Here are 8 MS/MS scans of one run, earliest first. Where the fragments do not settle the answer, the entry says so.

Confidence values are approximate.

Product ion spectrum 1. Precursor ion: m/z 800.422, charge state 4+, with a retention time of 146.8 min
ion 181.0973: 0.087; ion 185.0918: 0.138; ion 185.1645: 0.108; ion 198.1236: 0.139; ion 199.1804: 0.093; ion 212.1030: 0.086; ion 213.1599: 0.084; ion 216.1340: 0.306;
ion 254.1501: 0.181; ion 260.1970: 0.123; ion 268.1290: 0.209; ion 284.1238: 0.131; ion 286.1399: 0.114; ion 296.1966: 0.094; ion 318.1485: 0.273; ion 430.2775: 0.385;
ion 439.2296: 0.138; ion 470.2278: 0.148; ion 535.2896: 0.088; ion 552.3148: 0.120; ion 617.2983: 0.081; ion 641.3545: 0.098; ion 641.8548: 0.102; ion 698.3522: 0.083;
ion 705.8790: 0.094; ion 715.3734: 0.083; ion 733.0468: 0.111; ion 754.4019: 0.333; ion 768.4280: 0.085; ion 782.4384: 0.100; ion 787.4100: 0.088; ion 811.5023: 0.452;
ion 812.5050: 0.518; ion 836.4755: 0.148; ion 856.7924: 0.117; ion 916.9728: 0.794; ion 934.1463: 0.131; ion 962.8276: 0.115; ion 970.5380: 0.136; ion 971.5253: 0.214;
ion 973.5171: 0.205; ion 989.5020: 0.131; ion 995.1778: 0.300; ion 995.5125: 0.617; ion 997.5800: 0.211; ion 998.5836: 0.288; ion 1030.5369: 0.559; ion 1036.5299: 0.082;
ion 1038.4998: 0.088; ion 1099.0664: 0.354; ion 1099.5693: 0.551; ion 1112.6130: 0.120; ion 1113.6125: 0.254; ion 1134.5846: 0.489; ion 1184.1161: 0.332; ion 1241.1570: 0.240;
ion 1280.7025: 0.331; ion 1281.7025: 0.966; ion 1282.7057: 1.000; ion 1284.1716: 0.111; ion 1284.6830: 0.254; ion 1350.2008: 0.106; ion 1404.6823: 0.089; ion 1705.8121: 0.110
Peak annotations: 916.9728 = y16++ | 995.5125 = y27+++ 13C | 1030.5369 = y18++ | 1099.5693 = y19++ 13C | 1134.5846 = y20++ | 430.2775 = y4 | 1099.0664 = y19++ | 754.4019 = y13++ | 1184.1161 = y21++ | 216.1340 = b2 | 995.1778 = y27+++ | 1284.6830 = y23++ 13C | 268.1290 = PST-H2O internal | 973.5171 = y17++ | 198.1236 = b2-H2O | 439.2296 = NLPN internal | 962.8276 = y26+++ | 286.1399 = PST internal | 1284.1716 = y23++ | 733.0468 = y19+++ | 705.8790 = y12++ | 617.2983 = PSTMSL internal
Candidate peptides:
#1 SKPSTMSLVAHNLPNNPPRWPEVTDVVGR (0.90)
Probable co-eluting peptide: VAM(ox)PADWPNNLLIK, 2+, precursor 799.42. Ions: 260.1970 = y2 | 318.1485 = b3 | 811.5023 = y7 | 997.5800 = y8 | 1112.6130 = y9 | 1280.7025 = y11

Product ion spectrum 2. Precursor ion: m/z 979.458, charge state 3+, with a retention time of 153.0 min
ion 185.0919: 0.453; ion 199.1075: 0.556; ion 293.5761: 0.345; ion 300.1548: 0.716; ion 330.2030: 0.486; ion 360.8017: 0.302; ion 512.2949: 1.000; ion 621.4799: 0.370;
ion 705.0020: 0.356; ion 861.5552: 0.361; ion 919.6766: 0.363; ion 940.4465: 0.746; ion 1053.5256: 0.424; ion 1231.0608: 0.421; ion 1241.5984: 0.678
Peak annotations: 512.2949 = y4 | 940.4465 = y8 | 300.1548 = b3 | 1241.5984 = y11 | 199.1075 = PT internal | 1053.5256 = y9
Candidate peptides:
#1 LGELFEETDRTWM(ox)AGMLPTDDHLSR (0.55)

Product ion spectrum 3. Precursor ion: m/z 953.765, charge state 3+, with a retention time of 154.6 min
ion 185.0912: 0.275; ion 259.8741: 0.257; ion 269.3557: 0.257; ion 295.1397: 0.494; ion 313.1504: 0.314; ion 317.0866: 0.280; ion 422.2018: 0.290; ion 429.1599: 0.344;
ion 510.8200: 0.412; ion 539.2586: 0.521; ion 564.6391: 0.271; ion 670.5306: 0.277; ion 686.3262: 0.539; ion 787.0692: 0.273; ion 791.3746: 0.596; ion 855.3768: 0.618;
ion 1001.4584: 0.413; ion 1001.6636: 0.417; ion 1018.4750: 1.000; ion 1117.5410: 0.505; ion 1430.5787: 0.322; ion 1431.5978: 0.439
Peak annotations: 1018.4750 = b9 | 855.3768 = y7 | 791.3746 = y7-CH4SO | 686.3262 = b6 | 539.2586 = b5 | 1117.5410 = b10 | 295.1397 = PSQ-H2O internal | 1001.4584 = b9-NH3 | 429.1599 = PTDD internal | 313.1504 = PSQ internal | 185.0912 = PS internal
Candidate peptides:
#1 NTVSHFFNAVPSQPTDDFPADM(ox)MFK (0.45)
#2 NTVSHFFNAVPSQPTDDFPADMM(ox)FK (0.45)
Too few site-determining ions to place the modification firmly.

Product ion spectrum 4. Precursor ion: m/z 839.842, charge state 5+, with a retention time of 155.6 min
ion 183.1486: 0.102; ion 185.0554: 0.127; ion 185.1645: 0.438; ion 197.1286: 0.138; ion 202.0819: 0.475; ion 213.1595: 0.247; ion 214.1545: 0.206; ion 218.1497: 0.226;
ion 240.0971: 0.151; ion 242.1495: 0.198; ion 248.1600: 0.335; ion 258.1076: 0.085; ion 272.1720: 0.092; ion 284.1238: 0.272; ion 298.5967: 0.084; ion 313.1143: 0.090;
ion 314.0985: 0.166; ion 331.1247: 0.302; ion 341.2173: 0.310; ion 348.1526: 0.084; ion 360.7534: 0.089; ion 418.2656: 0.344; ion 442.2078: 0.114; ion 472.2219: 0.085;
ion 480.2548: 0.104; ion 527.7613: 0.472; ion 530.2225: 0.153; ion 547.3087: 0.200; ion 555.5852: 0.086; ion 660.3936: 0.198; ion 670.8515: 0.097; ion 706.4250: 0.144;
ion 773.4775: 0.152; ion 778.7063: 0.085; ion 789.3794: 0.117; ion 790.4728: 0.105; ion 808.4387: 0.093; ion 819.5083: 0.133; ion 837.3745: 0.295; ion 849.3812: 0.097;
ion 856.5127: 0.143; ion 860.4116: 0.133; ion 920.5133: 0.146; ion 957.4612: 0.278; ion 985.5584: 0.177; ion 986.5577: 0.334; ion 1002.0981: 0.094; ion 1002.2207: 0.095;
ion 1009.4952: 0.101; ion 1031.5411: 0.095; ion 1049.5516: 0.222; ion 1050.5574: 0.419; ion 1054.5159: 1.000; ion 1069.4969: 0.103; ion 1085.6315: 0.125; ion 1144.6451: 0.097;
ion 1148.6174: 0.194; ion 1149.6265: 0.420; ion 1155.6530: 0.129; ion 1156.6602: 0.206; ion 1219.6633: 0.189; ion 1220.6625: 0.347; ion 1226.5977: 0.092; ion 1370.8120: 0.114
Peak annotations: 1054.5159 = y10 | 527.7613 = y10++ | 185.1645 = a2 | 341.2173 = b3 | 957.4612 = y9 | 284.1238 = PAD internal | 213.1595 = b2 | 218.1497 = y2 | 860.4116 = y8 | 789.3794 = y7 | 480.2548 = KDHV internal
Candidate peptides:
#1 VLQISDSNKVAM(ox)PADWPNNLLIKDHVIIPPANNVEDAK (0.60)
Probable co-eluting peptide: SNEQAVEM(ox)ILEGITK, 2+, precursor 839.42. Ions: 202.0819 = b2 | 248.1600 = y2 | 331.1247 = b3 | 418.2656 = y4 | 530.2225 = b5 | 547.3087 = y5 | 660.3936 = y6 | 773.4775 = y7 | 920.5133 = y8 | 1049.5516 = y9 | 1148.6174 = y10 | 1219.6633 = y11

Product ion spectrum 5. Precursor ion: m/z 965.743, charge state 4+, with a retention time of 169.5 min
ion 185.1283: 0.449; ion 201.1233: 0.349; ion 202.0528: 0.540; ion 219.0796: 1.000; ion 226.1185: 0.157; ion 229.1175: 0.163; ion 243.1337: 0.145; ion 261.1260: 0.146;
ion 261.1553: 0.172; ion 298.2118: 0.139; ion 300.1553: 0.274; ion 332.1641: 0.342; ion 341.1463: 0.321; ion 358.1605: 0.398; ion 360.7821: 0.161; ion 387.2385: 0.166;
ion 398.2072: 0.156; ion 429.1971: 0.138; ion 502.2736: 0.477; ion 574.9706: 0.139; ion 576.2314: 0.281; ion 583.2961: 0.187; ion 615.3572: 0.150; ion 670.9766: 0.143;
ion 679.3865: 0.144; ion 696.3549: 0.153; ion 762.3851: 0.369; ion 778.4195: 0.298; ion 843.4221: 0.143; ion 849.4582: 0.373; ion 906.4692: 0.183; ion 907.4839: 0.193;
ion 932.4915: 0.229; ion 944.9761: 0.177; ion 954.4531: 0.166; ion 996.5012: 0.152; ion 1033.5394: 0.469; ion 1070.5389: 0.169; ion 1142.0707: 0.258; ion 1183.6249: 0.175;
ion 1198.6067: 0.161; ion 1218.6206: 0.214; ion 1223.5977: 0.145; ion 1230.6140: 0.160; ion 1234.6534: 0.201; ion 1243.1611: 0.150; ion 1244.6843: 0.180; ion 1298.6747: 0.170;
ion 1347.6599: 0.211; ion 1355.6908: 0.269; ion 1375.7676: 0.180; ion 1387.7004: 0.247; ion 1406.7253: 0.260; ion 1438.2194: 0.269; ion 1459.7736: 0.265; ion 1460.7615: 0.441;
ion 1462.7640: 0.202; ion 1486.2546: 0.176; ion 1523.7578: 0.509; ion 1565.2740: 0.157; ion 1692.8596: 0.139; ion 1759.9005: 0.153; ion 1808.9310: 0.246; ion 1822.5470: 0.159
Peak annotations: 219.0796 = b2 | 502.2736 = y5 | 1033.5394 = y10-CH4SO | 358.1605 = LED internal | 849.4582 = y8 | 332.1641 = b3 | 778.4195 = y7 | 576.2314 = b5 | 300.1553 = DIA internal | 1808.9310 = y17-CH4SO | 932.4915 = y9-CH4SO | 1218.6206 = y12-CH4SO | 1347.6599 = y13-CH4SO | 696.3549 = b7-CH4SO | 996.5012 = y9 | 615.3572 = y6 | 298.2118 = IAI internal | 429.1971 = EDIA internal
Candidate peptides:
#1 AM(ox)LEDIAILTGGTVISEEKGYKLENATM(ox)AYLGQAAR (0.60)

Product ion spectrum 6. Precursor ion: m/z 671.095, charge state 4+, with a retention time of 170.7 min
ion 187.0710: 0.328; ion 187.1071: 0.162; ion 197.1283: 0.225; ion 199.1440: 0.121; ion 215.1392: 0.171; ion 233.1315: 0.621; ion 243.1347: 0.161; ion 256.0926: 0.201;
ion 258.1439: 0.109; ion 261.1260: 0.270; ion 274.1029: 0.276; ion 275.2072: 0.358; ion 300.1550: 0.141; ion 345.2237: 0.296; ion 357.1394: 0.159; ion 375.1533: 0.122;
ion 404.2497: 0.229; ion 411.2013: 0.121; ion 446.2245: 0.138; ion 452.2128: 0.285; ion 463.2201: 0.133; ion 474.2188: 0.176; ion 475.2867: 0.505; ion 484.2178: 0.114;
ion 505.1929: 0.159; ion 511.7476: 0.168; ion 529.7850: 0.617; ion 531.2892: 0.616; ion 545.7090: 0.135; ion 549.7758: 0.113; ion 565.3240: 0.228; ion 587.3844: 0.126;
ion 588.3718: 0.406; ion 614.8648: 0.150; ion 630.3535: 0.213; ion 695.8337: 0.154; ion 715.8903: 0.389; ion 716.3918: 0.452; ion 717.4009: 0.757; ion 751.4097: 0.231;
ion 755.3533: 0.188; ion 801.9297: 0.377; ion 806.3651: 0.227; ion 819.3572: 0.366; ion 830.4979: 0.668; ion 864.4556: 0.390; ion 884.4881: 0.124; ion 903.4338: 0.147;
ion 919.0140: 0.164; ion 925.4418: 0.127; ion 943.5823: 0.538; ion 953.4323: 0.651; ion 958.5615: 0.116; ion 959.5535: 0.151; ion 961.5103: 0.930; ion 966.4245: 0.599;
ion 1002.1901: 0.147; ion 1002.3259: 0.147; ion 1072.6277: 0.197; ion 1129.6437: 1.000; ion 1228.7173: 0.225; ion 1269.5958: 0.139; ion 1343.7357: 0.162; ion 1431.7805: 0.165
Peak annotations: 1129.6437 = y10 | 830.4979 = y7 | 233.1315 = a2 | 966.4245 = b8 | 943.5823 = y8 | 475.2867 = y4 | 716.3918 = y13++ 13C | 588.3718 = y5 | 715.8903 = y13++ | 801.9297 = y15++ | 819.3572 = b7 | 275.2072 = y2 | 187.0710 = GE internal | 274.1029 = ASD internal | 261.1260 = b2 | 751.4097 = y14++ | 404.2497 = y3 | 565.3240 = y10++ | 197.1283 = b2-CH4SO | 1228.7173 = y11 | 256.0926 = ASD-H2O internal | 1072.6277 = y9 | 755.3533 = b7-CH4SO | 215.1392 = LT internal | 1343.7357 = y12 | 243.1347 = EL internal | 505.1929 = b4 | 614.8648 = y11++ | 300.1550 = GEL internal | 375.1533 = TASD internal | 258.1439 = EK internal
Candidate peptides:
#1 M(ox)LDEKGEFLTASDVGELLEIAEKK (0.99)

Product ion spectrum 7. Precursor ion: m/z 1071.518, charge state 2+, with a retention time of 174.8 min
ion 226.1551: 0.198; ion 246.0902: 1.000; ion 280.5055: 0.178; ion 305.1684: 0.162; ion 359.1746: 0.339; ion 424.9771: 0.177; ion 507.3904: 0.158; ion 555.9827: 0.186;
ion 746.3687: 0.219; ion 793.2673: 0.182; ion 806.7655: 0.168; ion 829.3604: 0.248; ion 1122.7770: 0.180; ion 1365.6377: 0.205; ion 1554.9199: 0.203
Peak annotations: 246.0902 = b2 | 359.1746 = b3 | 746.3687 = y7 | 1365.6377 = y12
Candidate peptides:
#1 MNLFTGITGFQWDEGNLAK (0.60)

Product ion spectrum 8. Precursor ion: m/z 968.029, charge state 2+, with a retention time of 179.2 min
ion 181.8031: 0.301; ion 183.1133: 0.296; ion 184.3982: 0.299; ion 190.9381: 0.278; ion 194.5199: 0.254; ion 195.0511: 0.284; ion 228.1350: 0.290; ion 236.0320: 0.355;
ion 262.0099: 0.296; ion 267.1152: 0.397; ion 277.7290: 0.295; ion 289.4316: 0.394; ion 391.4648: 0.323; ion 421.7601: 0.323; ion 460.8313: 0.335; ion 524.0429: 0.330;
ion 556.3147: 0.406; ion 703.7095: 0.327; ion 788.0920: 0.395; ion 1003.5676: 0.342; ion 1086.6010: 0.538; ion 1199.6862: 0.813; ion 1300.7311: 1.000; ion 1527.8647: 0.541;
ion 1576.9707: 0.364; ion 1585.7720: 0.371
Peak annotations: 1300.7311 = y12 | 1199.6862 = y11 | 1527.8647 = y15 | 1086.6010 = y10 | 556.3147 = y5 | 267.1152 = a2 | 228.1350 = LGG internal
Candidate peptides:
#1 M(ox)FLGGLTLGNVFIGVQPR (0.90)

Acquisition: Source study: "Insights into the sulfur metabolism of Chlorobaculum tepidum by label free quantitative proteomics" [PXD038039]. Organism of origin: Chlorobaculum tepidum TLS. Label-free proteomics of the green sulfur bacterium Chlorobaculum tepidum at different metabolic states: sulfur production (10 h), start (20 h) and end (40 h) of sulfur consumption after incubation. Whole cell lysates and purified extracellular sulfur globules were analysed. Recorded for this sample: material: whole cell lysate; time: 40 hours post incubation. Proteolysis: trypsin. Fragmentation type: HCD.